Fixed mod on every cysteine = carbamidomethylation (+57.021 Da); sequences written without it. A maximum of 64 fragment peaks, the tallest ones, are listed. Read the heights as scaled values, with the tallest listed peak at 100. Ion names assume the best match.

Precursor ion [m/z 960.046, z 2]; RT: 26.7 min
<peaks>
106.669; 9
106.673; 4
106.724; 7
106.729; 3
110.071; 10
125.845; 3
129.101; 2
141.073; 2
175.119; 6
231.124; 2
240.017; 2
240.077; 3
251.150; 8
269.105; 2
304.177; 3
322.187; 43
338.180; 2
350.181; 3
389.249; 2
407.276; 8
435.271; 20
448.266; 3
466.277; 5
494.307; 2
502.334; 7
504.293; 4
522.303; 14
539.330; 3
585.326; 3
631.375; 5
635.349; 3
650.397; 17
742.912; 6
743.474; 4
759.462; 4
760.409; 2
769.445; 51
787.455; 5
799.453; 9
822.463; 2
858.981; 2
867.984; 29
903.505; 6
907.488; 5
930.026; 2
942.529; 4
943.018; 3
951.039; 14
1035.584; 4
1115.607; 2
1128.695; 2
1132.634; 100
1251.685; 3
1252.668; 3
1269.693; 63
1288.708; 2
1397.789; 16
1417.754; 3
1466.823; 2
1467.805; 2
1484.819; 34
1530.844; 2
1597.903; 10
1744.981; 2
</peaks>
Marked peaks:
y1	175.119
y3	389.249
y4	502.334
y5	631.375
y7	907.488
y8	1035.584
y9	1132.634
y10	1269.693
y10^2	635.349
y11	1397.789
y12	1484.819
y12^2	742.912
y13	1597.903
y13^2	799.453
y14^2	867.984
y15^2	903.505
b3	322.187
b4	435.271
b5	522.303
b6	650.397
b7	787.455
b11	1288.708
b12	1417.754
b13	1530.844
b14^2	822.463
b15	1744.981
y9-NH3	1115.607
y10-H2O	1251.685
y10-NH3	1252.668
y12-NH3	1467.805
y14-H2O^2	858.981
b3-H2O	304.177
b5-H2O	504.293
b7-H2O	769.445
a4	407.276
a5	494.307
a7	759.462
precursor-H2O^2	951.039
internal-HL	251.150
internal-HLS	338.180
internal-HLSK	466.277
Imm-H	110.071
Top hit: LAHLSKHPKFEEILTR
Est. probability: 99%
Not ruled out: none found
Share of listed intensity explained: 89%; Bond coverage: 14 of 15; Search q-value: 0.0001; Source protein: Creatine kinase M-type (CKM, P06732); Organism: Homo sapiens; Measured neutral mass: 1918.077 Da; Order not fixed by the main ion series: F10-E11

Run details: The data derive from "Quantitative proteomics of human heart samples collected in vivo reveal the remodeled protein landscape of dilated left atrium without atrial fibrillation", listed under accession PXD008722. The sample was prepared from Homo sapiens. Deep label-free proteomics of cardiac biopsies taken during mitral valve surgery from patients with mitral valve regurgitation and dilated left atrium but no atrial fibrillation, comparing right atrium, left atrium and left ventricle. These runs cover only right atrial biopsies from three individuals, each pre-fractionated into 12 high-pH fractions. The sample was digested using trypsin. Spectra from Q Exactive, fragmentation method HCD.